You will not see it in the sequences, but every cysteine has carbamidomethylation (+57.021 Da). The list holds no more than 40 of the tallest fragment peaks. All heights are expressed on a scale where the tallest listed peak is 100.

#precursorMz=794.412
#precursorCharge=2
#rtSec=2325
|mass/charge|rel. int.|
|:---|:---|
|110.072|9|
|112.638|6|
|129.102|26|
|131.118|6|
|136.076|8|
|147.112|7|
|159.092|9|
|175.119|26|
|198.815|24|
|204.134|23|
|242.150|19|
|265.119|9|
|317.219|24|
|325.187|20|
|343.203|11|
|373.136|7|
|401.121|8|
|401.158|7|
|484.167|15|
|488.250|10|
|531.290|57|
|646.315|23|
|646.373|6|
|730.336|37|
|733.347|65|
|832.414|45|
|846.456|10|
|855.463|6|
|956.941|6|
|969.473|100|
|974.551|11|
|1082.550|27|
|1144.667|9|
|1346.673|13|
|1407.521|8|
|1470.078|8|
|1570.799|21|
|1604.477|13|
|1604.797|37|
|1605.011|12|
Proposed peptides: {"QDEAGIKEASLELGK": 0.90}
Mods: none
Monoisotopic mass: 1586.8152 Da
Cleavages seen: 8 of 14
Residues the ladder does not order: Q1-E3, G5-I6, E8-A9, S10-E12
Matched peaks: 129.102 y1-H2O, 147.112 y1, 204.134 y2, 317.219 y3, 373.136 b3, 484.167 b5-NH3, 646.373 y6, 846.456 y8, 974.551 y9, 1144.667 y11

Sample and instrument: The sample derives from Schistosoma mansoni. Conditions of this sample: material: esophageal fragment; time: adult, 45 days after mouse infection. Protease for the digest: trypsin.